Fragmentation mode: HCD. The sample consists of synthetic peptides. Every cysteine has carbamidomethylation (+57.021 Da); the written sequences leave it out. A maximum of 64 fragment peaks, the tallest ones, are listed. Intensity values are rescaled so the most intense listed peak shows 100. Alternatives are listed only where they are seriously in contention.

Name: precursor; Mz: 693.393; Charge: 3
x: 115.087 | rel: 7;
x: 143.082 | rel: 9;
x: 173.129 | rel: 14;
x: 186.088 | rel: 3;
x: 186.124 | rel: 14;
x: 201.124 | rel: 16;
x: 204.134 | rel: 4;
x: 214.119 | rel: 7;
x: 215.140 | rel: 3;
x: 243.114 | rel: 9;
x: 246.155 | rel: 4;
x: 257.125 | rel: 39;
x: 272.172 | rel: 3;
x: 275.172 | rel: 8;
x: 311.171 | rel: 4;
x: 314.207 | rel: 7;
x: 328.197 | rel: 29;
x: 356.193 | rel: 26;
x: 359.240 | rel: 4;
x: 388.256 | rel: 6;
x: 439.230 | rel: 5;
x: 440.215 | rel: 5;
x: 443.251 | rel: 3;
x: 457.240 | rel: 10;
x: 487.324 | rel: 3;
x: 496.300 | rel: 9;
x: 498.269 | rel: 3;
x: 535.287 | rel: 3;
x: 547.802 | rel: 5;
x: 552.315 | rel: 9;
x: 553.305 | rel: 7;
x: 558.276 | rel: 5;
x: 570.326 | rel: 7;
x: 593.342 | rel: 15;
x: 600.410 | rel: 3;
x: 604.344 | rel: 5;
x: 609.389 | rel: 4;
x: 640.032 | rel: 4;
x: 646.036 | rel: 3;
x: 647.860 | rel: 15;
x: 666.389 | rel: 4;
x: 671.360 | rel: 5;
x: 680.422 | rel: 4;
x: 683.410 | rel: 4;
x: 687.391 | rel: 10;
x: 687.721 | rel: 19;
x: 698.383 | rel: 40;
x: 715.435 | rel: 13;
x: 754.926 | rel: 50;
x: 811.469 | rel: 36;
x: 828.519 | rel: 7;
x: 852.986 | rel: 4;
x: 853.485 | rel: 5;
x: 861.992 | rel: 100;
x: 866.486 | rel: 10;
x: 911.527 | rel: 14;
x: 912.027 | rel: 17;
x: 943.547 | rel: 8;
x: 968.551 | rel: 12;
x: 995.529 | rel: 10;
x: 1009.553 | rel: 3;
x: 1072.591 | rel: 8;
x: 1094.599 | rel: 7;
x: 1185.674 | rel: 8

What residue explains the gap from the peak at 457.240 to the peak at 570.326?
That is a gap of 113.086, so it matches leucine or isoleucine (L/I) (residue mass 113.084).

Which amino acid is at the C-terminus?
R = arginine.

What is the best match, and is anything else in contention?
{"AANVTLLTSLVEGEALHLAR": 0.99}

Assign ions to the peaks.
115.087 = a2, 143.082 = b2, 173.129 = internal VT-28, 186.088 = internal AN, 186.124 = internal NV-28, 201.124 = internal VT, 214.119 = internal NV, 215.140 = internal TL, 246.155 = y2, 257.125 = b3, 314.207 = internal VTL, 328.197 = a4, 356.193 = b4, 359.240 = y3, 439.230 = b5-18, 440.215 = b5-17, 457.240 = b5, 496.300 = y4, 498.269 = y9^2, 547.802 = y10^2, 552.315 = b6-18, 553.305 = b6-17, 570.326 = b6, 604.344 = y11^2, 609.389 = y5, 646.036 = y18^3, 647.860 = y12^2, 666.389 = b7-17, 680.422 = y6, 683.410 = b7, 687.391 = precursor-18^3, 687.721 = precursor-17^3, 698.383 = y13^2, 754.926 = y14^2, 811.469 = y15^2, 852.986 = y16-18^2, 853.485 = b9-18, 861.992 = y16^2, 866.486 = y8, 911.527 = y17^2, 912.027 = y17^2 13C, 968.551 = y18^2, 995.529 = y9, 1094.599 = y10